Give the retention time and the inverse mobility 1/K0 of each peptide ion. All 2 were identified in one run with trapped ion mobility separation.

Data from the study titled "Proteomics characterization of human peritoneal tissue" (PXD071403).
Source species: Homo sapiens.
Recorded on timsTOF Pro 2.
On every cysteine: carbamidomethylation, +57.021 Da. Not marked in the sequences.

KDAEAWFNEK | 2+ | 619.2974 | 27.8 min | 0.929
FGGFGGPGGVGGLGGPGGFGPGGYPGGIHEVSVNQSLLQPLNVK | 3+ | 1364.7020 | 74.7 min | 1.201